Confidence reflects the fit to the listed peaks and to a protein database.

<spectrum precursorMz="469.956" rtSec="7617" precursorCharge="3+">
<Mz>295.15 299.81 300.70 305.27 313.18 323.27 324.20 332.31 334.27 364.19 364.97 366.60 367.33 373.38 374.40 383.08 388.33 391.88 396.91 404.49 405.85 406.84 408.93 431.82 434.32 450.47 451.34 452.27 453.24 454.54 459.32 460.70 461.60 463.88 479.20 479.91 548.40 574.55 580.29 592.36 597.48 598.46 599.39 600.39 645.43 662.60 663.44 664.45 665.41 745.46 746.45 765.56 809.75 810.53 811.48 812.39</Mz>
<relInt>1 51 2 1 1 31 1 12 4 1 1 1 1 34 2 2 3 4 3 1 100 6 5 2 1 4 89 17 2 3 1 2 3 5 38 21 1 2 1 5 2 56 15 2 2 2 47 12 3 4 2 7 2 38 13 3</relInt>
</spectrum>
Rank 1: [+304.2071]-SVTAFFK[+304.2071]
Certainty: confident
Modifications: a TMTpro tag on the N-terminus and a TMTpro tag on K7; Matched intensity: 84%; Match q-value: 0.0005; Protein match: Eukaryotic translation initiation factor 4 gamma 1 (EIF4G1, Q04637); Protein positions: 1581-1587; Protein's organism: Homo sapiens
Annotated peaks:
- y1, 451.34
- y2, 598.46
- y2++, 299.81
- y3, 745.46
- y3++, 373.38
- y4++, 408.93
- b3, 592.36
- b4, 663.44
- b4++, 332.31
- b5, 810.53
- b5++, 405.85
- b6++, 479.20
- b4-H2O, 645.43
- b4-H2O++, 323.27
- y1 iso1, 452.27
- y2 iso1, 599.39
- b4 iso1, 664.45
- y3 iso1, 746.45
- b5 iso1, 811.48

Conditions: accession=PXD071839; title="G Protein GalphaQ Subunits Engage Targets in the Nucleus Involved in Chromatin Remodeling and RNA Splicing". The sample material stems from Homo sapiens. Recorded for this sample: strain: HEK293A; material: cells; extract: streptavidin pulldown of biotinylated proteins; multiplexed conditions: Galphaq(Q209L)-TurboID, Galphaq(wild type)-TurboID, TurboID-CaaX control. Proteolytic enzyme: trypsin. The spectra come from Orbitrap Fusion, and fragmentation was by CID. MS2 resolution: low (0.5 m/z tolerance).